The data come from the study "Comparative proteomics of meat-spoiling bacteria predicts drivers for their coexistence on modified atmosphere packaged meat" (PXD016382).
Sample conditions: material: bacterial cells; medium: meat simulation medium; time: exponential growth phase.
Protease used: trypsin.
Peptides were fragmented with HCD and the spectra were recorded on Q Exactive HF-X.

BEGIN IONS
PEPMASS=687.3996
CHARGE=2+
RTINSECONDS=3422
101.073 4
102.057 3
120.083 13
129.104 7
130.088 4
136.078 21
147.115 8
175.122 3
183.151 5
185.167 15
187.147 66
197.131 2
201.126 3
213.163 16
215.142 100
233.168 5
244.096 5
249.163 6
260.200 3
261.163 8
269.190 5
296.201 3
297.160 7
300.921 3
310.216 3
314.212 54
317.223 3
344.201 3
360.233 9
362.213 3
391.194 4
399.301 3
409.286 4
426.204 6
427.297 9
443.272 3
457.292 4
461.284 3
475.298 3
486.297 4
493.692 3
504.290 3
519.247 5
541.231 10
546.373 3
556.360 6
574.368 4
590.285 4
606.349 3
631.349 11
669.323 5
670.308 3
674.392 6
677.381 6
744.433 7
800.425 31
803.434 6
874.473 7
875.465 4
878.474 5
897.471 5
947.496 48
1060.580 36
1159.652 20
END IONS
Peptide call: TLVLFLPAQEDK (0.99)
Formula: C64H104N14O19
Theoretical neutral mass: 1372.7602 Da
Explained intensity: 77%
Bond coverage: 7 of 11
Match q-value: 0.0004
Precursor neutral mass: 1372.785 Da
Order not fixed by the main ion series: T1-L2, L6-P7, Q9-D11
Fragment annotation:
147.115  y(1)+
519.247  y(4)+
590.285  y(5)+
800.425  y(7)+
947.496  y(8)+
1060.580  y(9)+
1159.652  y(10)+
215.142  b(2)+
314.212  b(3)+
427.297  b(4)+
574.368  b(5)+
129.104  y(1)-H2O+
130.088  y(1)-NH3+
669.323  y(6)-H2O+
670.308  y(6)-NH3+
197.131  b(2)-H2O+
296.201  b(3)-H2O+
409.286  b(4)-H2O+
556.360  b(5)-H2O+
187.147  a(2)+
399.301  a(4)+
546.373  a(5)+
185.167  int LV-CO
213.163  int LV
233.168  int LF-CO
261.163  int LF
297.160  int PAQ
360.233  int VLF
426.204  int PAQE
541.231  int PAQED
101.073  imm(Q)
102.057  imm(E)
120.083  imm(F)